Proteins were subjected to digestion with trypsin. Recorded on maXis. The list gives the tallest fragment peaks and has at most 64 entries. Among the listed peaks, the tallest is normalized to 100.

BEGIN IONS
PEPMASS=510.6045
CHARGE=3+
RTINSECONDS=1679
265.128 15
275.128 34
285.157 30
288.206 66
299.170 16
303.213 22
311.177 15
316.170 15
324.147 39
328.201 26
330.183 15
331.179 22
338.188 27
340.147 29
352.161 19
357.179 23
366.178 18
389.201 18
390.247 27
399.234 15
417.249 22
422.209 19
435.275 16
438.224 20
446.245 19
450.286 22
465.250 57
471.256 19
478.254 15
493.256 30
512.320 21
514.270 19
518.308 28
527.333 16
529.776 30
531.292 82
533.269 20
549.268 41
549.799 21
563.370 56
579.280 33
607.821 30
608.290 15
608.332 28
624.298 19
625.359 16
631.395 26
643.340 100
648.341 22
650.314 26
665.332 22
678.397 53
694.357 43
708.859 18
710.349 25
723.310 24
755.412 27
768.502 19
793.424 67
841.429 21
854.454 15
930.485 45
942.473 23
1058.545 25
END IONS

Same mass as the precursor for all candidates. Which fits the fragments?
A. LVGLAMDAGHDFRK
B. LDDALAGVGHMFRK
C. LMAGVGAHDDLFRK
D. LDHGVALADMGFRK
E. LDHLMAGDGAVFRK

Best fit: C
b and y ions matched in the spectrum: 3 for A, 3 for B, 12 for C, 4 for D and 4 for E.

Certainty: confident
Interpreted peaks: 303.213 is y2, 450.286 is y3, 563.370 is y4, 678.397 is y5, 793.424 is y6, 930.485 is y7, 1058.545 is y9, 529.776 is y9^2, 607.821 is y11^2, 643.340 is y12^2, 708.859 is y13^2, 316.170 is b3, 285.157 is internal AGVG